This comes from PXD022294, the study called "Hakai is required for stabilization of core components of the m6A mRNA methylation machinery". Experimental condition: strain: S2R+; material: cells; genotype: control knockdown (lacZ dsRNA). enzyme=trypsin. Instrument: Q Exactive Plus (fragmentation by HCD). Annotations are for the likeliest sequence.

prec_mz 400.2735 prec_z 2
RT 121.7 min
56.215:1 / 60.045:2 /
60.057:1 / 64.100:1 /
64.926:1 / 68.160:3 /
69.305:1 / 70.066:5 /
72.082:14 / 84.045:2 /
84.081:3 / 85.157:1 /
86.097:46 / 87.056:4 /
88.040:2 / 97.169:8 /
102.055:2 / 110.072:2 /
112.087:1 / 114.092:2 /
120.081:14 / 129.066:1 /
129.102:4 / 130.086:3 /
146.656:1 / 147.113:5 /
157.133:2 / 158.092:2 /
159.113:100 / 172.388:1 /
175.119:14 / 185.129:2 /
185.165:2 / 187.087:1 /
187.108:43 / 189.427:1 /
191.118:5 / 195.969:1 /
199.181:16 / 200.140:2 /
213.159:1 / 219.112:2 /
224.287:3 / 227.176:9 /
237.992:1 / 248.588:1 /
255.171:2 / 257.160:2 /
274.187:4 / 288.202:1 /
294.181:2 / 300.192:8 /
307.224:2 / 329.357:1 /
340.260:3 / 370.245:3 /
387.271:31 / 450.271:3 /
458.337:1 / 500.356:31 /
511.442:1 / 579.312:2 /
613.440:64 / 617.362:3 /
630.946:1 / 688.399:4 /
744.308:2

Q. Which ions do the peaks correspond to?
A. a2 (159.11); y5 (613.44); immonium L/I (86.10); b2 (187.11); y4 (500.36); y3 (387.27); int(LI-28) (199.18); y1 (175.12); immonium V (72.08); int(LI) (227.18); b3 (300.19); y2 (274.19); int(LIL) (340.26); y3-17 (370.25); a1 (60.05); y2-17 (257.16); int(VL-28) (185.17); y1-17 (158.09); y5^2 (307.22); int(VL) (213.16); immonium R-17 (112.09)

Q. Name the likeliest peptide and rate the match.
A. SVLILVR [99%]

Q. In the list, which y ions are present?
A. y1, y2, y3, y4 and y5.